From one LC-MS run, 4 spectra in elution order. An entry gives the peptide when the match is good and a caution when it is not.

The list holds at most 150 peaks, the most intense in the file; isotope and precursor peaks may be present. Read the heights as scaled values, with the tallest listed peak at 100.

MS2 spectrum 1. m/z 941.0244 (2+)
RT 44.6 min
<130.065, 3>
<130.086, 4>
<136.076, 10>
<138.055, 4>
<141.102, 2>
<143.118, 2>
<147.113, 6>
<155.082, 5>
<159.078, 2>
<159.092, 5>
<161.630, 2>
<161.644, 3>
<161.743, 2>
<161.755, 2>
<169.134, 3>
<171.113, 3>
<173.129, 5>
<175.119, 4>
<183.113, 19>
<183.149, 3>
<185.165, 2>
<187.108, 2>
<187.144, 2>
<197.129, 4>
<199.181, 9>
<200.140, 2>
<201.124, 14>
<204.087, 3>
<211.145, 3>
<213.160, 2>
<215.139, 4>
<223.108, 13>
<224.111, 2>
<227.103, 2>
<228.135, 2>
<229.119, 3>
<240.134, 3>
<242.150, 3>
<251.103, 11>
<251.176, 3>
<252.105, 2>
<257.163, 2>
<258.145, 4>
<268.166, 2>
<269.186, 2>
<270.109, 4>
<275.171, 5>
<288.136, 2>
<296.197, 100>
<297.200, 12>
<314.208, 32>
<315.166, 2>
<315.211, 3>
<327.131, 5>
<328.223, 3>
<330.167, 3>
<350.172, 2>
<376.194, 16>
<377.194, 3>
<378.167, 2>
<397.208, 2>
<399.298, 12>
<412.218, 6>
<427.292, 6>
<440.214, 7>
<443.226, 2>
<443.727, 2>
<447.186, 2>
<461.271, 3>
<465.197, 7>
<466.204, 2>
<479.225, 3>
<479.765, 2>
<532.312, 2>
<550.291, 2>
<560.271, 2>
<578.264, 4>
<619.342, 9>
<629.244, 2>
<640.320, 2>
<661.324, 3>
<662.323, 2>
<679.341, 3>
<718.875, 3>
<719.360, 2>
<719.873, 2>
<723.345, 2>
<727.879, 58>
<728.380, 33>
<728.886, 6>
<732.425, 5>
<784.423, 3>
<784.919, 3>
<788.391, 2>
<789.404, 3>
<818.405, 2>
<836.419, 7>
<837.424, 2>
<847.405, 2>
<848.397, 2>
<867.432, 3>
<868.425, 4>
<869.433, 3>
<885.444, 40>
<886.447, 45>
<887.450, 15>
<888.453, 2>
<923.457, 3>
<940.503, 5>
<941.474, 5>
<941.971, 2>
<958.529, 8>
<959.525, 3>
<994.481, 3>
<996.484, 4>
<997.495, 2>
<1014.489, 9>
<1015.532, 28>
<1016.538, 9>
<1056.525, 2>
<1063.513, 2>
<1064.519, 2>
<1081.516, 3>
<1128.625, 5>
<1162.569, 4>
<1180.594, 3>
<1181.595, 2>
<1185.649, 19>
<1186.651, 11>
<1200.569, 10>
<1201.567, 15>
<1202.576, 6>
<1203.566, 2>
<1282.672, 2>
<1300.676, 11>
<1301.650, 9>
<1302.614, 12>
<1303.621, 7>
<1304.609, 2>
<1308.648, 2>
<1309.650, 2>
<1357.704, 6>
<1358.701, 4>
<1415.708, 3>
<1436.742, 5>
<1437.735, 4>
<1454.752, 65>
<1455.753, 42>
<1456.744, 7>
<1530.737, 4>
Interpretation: no confident match

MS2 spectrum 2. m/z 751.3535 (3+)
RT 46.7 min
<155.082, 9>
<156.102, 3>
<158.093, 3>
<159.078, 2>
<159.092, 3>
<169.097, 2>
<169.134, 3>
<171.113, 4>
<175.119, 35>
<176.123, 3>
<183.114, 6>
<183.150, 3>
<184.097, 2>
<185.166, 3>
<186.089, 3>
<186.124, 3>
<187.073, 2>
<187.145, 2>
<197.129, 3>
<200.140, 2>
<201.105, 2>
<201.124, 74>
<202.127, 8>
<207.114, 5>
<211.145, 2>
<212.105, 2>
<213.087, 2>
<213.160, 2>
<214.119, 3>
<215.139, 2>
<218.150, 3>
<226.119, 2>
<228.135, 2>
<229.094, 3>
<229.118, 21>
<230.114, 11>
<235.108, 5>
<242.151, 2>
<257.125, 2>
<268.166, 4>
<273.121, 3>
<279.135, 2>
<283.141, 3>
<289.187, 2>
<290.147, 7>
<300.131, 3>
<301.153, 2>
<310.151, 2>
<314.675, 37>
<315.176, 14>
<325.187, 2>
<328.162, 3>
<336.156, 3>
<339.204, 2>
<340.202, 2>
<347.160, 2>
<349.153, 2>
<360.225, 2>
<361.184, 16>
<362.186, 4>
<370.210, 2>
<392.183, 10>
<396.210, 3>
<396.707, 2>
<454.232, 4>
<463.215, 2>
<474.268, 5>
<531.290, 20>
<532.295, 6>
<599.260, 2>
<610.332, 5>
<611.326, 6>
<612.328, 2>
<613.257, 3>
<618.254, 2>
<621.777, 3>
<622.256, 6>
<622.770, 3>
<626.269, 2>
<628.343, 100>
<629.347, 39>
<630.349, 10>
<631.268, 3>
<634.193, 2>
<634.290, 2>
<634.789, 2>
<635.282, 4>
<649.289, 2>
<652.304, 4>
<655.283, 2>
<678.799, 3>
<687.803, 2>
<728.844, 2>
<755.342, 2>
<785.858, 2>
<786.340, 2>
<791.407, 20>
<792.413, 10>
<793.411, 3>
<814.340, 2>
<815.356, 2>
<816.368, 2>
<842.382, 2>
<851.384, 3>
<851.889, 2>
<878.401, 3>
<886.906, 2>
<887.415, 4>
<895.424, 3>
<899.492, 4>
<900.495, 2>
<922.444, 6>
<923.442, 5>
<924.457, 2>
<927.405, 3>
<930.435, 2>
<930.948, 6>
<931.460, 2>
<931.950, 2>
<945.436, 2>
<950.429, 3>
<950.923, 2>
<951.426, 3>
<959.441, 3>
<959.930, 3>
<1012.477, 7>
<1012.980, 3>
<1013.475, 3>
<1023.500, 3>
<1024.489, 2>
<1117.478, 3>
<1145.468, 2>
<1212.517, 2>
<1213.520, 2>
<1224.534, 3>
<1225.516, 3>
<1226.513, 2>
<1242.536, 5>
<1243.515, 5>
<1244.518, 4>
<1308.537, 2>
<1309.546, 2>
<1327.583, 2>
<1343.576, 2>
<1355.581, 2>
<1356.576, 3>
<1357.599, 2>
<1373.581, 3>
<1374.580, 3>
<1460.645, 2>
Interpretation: unidentified

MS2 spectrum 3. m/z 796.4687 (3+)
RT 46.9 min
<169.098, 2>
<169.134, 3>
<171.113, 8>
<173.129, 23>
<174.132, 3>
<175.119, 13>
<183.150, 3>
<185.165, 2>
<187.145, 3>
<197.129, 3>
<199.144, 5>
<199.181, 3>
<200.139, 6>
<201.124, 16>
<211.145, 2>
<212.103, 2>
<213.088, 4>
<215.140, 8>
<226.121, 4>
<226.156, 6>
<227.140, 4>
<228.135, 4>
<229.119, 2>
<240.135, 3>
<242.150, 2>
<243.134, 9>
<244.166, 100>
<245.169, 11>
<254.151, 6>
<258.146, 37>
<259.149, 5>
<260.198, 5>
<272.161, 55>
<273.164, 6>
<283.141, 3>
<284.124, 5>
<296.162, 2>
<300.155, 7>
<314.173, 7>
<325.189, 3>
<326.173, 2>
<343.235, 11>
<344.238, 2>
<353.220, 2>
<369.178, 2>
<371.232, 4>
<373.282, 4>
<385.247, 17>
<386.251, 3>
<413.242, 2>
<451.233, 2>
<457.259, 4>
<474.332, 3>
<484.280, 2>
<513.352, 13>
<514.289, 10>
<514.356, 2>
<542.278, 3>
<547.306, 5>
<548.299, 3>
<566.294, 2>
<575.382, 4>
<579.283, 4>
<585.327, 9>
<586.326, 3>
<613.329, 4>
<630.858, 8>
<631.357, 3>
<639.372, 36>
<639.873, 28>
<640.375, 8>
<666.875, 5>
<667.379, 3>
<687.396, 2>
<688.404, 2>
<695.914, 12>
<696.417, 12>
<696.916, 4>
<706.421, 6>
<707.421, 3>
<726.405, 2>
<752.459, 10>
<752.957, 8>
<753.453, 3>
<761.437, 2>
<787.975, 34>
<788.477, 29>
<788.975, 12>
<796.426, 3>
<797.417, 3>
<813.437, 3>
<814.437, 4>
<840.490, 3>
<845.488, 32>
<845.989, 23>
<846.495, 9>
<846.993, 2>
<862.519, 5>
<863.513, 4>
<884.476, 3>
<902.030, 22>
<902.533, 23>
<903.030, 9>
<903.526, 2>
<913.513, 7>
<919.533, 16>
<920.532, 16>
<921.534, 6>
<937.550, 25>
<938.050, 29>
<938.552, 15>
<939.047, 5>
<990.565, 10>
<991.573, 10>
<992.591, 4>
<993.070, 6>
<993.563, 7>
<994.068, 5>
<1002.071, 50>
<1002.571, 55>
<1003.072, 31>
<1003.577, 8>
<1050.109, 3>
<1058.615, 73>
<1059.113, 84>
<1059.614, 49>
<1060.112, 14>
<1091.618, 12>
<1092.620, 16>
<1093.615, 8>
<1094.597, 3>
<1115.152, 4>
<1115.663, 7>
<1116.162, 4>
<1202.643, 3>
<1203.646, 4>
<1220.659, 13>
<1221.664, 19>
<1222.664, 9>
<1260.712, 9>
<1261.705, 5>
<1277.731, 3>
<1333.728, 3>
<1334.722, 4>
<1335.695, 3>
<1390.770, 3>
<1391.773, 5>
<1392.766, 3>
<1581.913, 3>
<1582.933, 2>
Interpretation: [Carbamidomethyl]-TLIEALDAILPPSRPTEKPLR, probability 85%
Modifications: carbamidomethylation on the N-terminus | Explained intensity: 75% | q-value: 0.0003
Marked peaks: 244.166 a2; 1059.113 y19 2+ isotope; 1058.615 y19 2+; 272.161 b2; 1002.571 b18 2+ isotope; 1002.071 b18 2+; 1059.614 y19 2+ 2nd isotope; 258.146 internal EK; 639.372 y11 2+; 787.975 y14 2+; 845.488 y15 2+; 1003.072 b18 2+ 2nd isotope; 788.477 y14 2+ isotope; 938.050 y17 2+ isotope; 639.873 y11 2+ isotope; 937.550 y17 2+; 902.533 y16 2+ isotope; 845.989 y15 2+ isotope; 902.030 y16 2+; 385.247 b3; 201.124 internal LD-CO; 938.552 y17 2+ 2nd isotope; 1060.112 y19 2+ 3rd isotope; 175.119 y1; 513.352 y4; 696.417 y12 2+ isotope; 788.975 y14 2+ 2nd isotope; 695.914 y12 2+; 245.169 a2 isotope; 752.459 y13 2+; 514.289 b4; 846.495 y15 2+ 2nd isotope; 1260.712 y11-NH3; 585.327 b5; 903.030 y16 2+ 2nd isotope; 243.134 internal IE; 1003.577 b18 2+ 3rd isotope; 752.957 y13 2+ isotope; 640.375 y11 2+ 2nd isotope; 215.140 internal IE-CO; 630.858 y11-NH3 2+; 300.155 internal ALD; 314.173 internal IEA; 1115.663 y20 2+ isotope; 226.156 internal KP; 273.164 b2 isotope; 254.151 b2-H2O; 1391.773 b13; 259.149 internal EK isotope; 1261.705 y11-NH3 isotope; 939.047 y17 2+ 3rd isotope; 1115.152 y20 2+; 696.916 y12 2+ 2nd isotope; 1116.162 y20 2+ 2nd isotope; 813.437 b7; 586.326 b5 isotope; 631.357 y11-NH3 2+ isotope; 840.490 y7; 386.251 b3 isotope; 884.476 b8; 1050.109 y19-NH3 2+; 753.453 y13 2+ 2nd isotope; 240.135 internal EK-H2O; 1277.731 y11; 183.150 internal LP-CO; 1392.766 b13 isotope; 903.526 y16 2+ 3rd isotope; 687.396 y12-NH3 2+; 229.119 internal LD; 514.356 y4 isotope; 846.993 y15 2+ 3rd isotope; 413.242 internal LDAI; 296.162 internal IEA-H2O; 211.145 internal LP

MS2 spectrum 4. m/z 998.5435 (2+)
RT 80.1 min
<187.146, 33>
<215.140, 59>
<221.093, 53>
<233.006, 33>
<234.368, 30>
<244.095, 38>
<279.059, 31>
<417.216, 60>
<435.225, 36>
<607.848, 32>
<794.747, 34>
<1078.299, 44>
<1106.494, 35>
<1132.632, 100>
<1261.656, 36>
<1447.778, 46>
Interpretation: GYITIDTVETILDMLGIK selected as M+1, probability 60%
Marked peaks: 1132.632 y10; 417.216 b4-H2O; 215.140 internal IT; 221.093 b2; 1447.778 y13; 435.225 b4; 187.146 internal IT-CO; 607.848 y11-NH3 2+

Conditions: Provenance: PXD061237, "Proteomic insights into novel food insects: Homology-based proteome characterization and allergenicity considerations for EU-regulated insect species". Sample details: material: dried whole insect powder. The digesting enzyme was trypsin. Instrument: Q Exactive HF.